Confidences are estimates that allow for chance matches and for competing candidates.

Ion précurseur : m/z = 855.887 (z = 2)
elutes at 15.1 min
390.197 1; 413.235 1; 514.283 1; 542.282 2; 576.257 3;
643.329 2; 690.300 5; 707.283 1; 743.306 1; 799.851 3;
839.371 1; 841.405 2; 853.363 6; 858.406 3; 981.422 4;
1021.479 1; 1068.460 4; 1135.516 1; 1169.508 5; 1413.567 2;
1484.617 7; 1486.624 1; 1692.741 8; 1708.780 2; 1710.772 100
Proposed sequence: ILADETSQYNGENEK
Certainty: almost certain, 99%
Mods: none; Matched intensity: 90%; From protein: 1,3-beta-glucan synthase (PDIGIT_LOCUS12006, A0A9W4XSC3); Position in protein: 932-946; Precursor neutral mass: 1709.759 Da
Fragment annotation:
y3+: 390.197
b4+: 413.235
a5+: 514.283
b5+: 542.282
y5+: 576.257
b6+: 643.329
y6+: 690.300
y12++: 707.283
b8-NH3+: 841.405
y7+: 853.363
b8+: 858.406
y8+: 981.422
b9+: 1021.479
y9+: 1068.460
b10+: 1135.516
y10+: 1169.508
y12+: 1413.567
y13+: 1484.617
prec+: 1710.772

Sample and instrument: Sample species: Periconia digitata. Recorded for this sample: strain: Y3 (CNCM I-4278); material: mycelium. Peptides were produced with trypsin as the protease. Which instrument? timsTOF Pro.